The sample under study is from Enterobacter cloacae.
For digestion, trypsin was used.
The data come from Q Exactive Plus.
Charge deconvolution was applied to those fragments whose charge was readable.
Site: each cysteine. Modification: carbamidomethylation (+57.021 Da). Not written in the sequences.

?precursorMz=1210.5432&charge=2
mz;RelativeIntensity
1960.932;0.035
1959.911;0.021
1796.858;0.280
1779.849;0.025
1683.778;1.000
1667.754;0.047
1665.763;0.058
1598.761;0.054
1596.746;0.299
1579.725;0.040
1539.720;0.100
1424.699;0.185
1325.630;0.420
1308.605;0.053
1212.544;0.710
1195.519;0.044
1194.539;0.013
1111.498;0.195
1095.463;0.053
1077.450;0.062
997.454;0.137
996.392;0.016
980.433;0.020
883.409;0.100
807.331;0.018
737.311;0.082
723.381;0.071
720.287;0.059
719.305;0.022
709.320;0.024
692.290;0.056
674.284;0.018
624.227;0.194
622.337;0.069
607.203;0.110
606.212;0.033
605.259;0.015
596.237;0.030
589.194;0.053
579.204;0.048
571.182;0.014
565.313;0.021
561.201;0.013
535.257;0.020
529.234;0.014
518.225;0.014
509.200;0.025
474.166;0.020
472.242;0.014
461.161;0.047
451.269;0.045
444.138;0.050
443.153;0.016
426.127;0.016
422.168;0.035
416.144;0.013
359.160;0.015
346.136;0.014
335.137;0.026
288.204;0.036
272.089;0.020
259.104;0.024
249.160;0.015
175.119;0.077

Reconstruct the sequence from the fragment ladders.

Given a precursor m/z of 1210.5432 and a charge of 2+, the neutral mass equals 2419.072 Da.

y series | from C-terminus | start H2O + H+ (19.018):
y1 175.119: +156.101 = R
y2 288.204: +113.085 = L/I
y3 451.269: +163.065 = Y
y4 565.313: +114.044 = N
y5 622.337: +57.024 = G
y6 723.381: +101.044 = T
y7 883.409: +160.028 = C(+57.02)
y8 997.454: +114.045 = N
y9 1111.498: +114.044 = N
y10 1212.544: +101.046 = T
y11 1325.630: +113.086 = L/I
y12 1424.699: +99.069 = V
y13 1539.720: +115.021 = D
y14 1596.746: +57.026 = G
y15 1683.778: +87.032 = S
y16 1796.858: +113.080 = L/I
y17 1959.911: +163.053 = Y
Difference between MH+ and the last y ion: 460.17 = an unassigned stretch

Beginning at a proton (1.007), read the b ions from the N-terminus:
b? 461.161: +460.154 = an unassigned stretch
b? 624.227: +163.066 = Y
b? 737.311: +113.084 = L/I
b? 996.392: +259.081 = maybe C(+57.02) + V, or M + Q; order not shown
b? 1095.463: +99.071 = V

From these steps alone: <gap 460.154>YLSGDVLTNNCTGNYLR. L = Leu or Ile.

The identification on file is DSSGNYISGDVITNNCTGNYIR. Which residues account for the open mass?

DSSGN accounts for the 460.154 gap (calc. 460.155).
The whole peptide comes to 2419.071 Da, against 2419.072 measured.

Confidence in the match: 99%
Fragment annotation: 1683.778: y15; 1212.544: y10; 1325.630: y11; 1596.746: y14; 1796.858: y16; 1111.498: y9; 624.227: b6; 1424.699: y12; 997.454: y8; 607.203: b6-NH3; 1539.720: y13; 883.409: y7; 737.311: b7; 175.119: y1; 723.381: y6; 622.337: y5; 1077.450: b11-H2O; 720.287: b7-NH3; 1665.763: y15-H2O; 1095.463: b11; 1308.605: y11-NH3; 444.138: b5-NH3; 461.161: b5; 451.269: y3; 1195.519: y10-NH3; 1579.725: y14-NH3; 288.204: y2; 422.168: int. SGNY; 606.212: b6-H2O; 335.137: int. GNY; 1779.849: y16-NH3; 259.104: int. SGN; 709.320: a7; 719.305: b7-H2O; 1959.911: y17; 565.313: y4; 272.089: b3-H2O; 980.433: y8-NH3; 996.392: b10; 443.153: b5-H2O; 359.160: int. SGDV; 346.136: int. SSGN; 1194.539: y10-H2O